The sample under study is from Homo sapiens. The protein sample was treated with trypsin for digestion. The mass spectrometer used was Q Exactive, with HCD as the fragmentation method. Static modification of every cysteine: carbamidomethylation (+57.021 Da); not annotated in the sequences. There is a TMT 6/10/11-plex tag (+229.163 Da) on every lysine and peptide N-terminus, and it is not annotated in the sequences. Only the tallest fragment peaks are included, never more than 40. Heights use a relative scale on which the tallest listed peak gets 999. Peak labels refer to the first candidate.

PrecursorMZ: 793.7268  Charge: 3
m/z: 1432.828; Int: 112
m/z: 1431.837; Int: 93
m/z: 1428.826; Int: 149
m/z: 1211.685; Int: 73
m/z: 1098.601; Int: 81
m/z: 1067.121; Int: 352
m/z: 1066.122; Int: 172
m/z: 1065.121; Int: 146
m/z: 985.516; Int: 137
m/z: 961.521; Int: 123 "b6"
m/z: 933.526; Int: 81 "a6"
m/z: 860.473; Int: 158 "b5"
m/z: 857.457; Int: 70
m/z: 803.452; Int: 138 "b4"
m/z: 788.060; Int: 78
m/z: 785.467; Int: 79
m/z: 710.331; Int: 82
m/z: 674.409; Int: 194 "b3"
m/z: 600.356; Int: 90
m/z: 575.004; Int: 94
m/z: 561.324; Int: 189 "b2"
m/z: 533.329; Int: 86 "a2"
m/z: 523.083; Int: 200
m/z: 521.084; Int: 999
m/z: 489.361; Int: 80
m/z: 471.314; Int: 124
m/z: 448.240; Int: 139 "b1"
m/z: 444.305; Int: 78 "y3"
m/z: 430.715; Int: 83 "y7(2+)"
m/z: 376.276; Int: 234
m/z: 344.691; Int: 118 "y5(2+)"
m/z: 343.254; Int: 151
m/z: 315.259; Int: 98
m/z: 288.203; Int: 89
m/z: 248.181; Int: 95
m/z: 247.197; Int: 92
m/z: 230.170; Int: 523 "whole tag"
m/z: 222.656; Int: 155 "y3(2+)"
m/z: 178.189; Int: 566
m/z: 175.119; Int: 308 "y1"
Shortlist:
1. W[Dioxidation]LLEGTPSSASEGDEDLRR [0.90]
Molecular formula: C97[13C]4H160N27[15N]O38; Mass error: +1.4 ppm; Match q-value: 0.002; Protein: Paralemmin-1 (PALM, O75781); Measured neutral mass: 2378.159 Da